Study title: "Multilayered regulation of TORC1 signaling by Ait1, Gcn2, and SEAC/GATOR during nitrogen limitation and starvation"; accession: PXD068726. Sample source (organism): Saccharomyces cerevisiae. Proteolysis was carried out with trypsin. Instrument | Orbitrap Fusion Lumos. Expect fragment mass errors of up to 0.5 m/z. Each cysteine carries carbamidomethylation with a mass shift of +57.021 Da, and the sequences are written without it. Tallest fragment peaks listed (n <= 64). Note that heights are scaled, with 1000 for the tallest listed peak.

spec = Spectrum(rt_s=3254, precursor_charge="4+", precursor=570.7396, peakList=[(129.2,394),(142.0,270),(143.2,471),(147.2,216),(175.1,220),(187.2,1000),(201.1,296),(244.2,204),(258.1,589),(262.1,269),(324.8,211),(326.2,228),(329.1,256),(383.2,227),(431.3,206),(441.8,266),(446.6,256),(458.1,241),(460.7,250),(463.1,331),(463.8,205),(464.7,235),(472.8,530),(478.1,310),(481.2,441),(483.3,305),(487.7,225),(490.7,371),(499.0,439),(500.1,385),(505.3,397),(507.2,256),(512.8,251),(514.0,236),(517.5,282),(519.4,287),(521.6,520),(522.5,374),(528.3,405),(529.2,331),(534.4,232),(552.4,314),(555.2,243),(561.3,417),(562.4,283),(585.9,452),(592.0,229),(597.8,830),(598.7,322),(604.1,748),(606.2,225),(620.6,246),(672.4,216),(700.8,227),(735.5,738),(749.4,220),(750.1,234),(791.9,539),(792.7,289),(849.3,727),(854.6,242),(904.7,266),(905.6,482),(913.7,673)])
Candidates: {"AADVENLS[Phospho]DDDEHRQNESR": "high, 99%"}
Error: +9.0 ppm
Protein: Bud site selection protein 3 (BUD3, P25558)
Organism: Saccharomyces cerevisiae
Neutral mass: 2278.929 Da
Peak assignments: b(2) (143.2), y(1) (175.1), b(3) (258.1), y(2) (262.1), y(7)(2+) (463.8), y(4) (505.3), y(13)(3+) (561.3), y(9)(2+) (585.9), y(11)(2+) (700.8), y(12)-98(2+) (735.5)